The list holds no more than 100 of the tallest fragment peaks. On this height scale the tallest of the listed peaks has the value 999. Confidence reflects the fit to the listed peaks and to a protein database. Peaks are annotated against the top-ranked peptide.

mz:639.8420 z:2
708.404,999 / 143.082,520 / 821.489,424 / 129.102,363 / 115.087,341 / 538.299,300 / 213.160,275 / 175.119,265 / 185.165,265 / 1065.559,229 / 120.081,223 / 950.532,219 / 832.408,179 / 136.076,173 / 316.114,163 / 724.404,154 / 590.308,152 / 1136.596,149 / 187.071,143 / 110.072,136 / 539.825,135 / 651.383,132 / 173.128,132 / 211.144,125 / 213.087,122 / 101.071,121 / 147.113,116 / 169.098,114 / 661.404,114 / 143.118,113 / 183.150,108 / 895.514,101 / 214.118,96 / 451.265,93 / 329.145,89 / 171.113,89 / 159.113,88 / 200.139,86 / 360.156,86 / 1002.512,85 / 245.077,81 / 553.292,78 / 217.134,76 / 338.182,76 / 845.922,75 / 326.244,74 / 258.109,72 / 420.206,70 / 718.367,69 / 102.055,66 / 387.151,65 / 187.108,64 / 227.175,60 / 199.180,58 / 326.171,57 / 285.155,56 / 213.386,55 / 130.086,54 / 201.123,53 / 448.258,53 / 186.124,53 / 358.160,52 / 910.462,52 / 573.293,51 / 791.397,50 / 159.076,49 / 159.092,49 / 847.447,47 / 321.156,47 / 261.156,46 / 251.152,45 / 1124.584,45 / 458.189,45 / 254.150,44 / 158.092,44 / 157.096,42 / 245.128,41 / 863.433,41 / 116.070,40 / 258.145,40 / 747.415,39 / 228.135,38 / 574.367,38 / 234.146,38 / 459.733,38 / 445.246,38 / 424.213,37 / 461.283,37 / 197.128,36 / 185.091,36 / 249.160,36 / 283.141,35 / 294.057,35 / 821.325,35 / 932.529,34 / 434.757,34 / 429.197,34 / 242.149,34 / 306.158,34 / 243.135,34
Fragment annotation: 102.055 -> immonium E, 115.087 -> a2, 136.076 -> immonium Y, 143.082 -> b2, 143.118 -> LG-CO internal, 158.092 -> y1-NH3, 159.076 -> AN[Deamidated]-CO internal, 171.113 -> LG internal, 173.128 -> IS-CO internal, 175.119 -> y1, 186.124 -> a3, 187.071 -> AN[Deamidated] internal, 201.123 -> IS internal, 214.118 -> b3, 243.135 -> EL internal, 245.077 -> N[Deamidated]E internal, 258.109 -> AAN[Deamidated] internal, 258.145 -> GIS internal, 316.114 -> AN[Deamidated]E internal, 321.156 -> y2-NH3, 329.145 -> b4, 338.182 -> y2, 358.160 -> N[Deamidated]EL internal, 387.151 -> AAN[Deamidated]E internal, 429.197 -> AN[Deamidated]EL internal, 451.265 -> y3, 458.189 -> b5, 538.299 -> y4, 651.383 -> y5, 708.404 -> y6, 821.489 -> y7, 932.529 -> y8-H2O, 950.532 -> y8, 1065.559 -> y9, 1136.596 -> y10
Hits:
- AAAN[Deamidated]ELGISLYR - low
- AAAN[Deamidated]ELGLSLYR - low
The I/L forms fit the peaks equally well.

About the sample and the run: The sample comes from Maribacter sp. MAR_2009_72. Sample details: strain: MAR_2009_72 (DSM 29384); material: cells; medium: HaHa_100V with 0.3 g/L casamino acids; treatment: galactose; dose: 2 g/L; time: harvest at OD600 0.25. Cleavage enzyme: trypsin. Spectra were acquired by HCD fragmentation; the instrument was Q Exactive HF.